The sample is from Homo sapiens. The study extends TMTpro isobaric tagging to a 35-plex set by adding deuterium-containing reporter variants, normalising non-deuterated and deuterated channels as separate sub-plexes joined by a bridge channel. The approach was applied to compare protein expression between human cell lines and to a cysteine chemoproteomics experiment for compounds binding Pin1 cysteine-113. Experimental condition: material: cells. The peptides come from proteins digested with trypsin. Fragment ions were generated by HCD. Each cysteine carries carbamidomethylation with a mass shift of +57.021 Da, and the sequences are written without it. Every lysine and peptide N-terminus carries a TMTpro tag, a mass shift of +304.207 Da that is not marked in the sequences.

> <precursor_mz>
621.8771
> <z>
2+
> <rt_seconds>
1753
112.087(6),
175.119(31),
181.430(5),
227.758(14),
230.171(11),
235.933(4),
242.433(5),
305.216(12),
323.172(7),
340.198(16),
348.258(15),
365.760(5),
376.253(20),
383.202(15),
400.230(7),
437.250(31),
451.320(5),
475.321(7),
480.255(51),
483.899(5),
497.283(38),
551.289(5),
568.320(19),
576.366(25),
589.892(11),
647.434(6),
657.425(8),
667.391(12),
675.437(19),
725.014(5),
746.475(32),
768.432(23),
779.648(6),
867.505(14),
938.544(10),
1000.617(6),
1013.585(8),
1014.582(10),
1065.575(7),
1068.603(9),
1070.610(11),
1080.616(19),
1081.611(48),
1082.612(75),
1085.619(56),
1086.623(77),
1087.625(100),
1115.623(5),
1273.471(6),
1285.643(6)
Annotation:
175.12,y1
400.23,y4
497.28,y5
568.32,y6
667.39,y7
768.43,y8
867.51,y9
376.25,b1
475.32,b2
576.37,b3
675.44,b4
746.48,b5
383.20,y4-NH3
480.26,y5-NH3
551.29,y6-NH3
657.43,b4-H2O
348.26,a1
323.17,int APPG
112.09,immonium R-NH3
305.22,cleaved tag
Ranking:
1) AVTVAPPGAR: 99%
Mods: only the fixed ones | Intensity explained: 39% | Cleavages seen: 7 of 9 | Protein match: Heterogeneous nuclear ribonucleoprotein U (HNRNPU, Q00839) | Cleavage: one end was not made by the enzyme